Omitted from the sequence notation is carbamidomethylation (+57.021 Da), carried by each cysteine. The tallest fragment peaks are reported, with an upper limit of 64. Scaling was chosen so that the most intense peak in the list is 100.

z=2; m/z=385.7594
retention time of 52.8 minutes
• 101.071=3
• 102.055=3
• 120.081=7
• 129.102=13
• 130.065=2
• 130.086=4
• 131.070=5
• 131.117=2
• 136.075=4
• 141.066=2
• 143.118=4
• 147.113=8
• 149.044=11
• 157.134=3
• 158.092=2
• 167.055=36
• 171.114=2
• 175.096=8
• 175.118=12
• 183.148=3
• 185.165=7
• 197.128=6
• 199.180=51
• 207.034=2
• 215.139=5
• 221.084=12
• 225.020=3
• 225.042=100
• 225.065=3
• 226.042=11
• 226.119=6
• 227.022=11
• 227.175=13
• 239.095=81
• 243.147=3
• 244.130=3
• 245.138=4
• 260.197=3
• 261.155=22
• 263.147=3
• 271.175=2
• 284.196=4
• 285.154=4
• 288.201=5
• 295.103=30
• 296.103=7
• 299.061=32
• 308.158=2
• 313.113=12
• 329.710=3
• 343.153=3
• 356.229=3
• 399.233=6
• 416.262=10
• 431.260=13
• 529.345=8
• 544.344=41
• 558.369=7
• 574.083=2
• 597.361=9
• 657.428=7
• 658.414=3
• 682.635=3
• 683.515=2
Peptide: IILGINK
Assignment confidence: almost certain, 98%
Modifications: none; Molecular formula: C36H67N9O9; Monoisotopic mass: 769.5062 Da; Precursor error: -2.5 ppm; Explained intensity: 27%; Bond coverage: 5 of 6; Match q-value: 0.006; Source protein: Kinesin-like calmodulin-binding protein (AXG93_4225s1170, A0A176WSK4); Species: Marchantia polymorpha
Assignments:
ion	m/z
y1-18	129.102
y1-17	130.086
y1	147.113
a2	199.180
b2	227.175
y2-18	243.147
y2-17	244.130
y2	261.155
internal ILG	284.196
internal GIN	285.154
y3-18	356.229
y4	431.260
y5	544.344
y6	657.428

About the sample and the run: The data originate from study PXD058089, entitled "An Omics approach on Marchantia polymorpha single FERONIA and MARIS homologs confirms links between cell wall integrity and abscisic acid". Organism of origin: Marchantia polymorpha. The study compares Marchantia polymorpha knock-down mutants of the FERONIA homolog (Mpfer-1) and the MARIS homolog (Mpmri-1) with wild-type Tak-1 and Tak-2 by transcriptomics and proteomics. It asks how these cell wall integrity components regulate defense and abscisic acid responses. Proteins were proteolysed with trypsin. Fragmentation: HCD; instrument: Q Exactive Plus.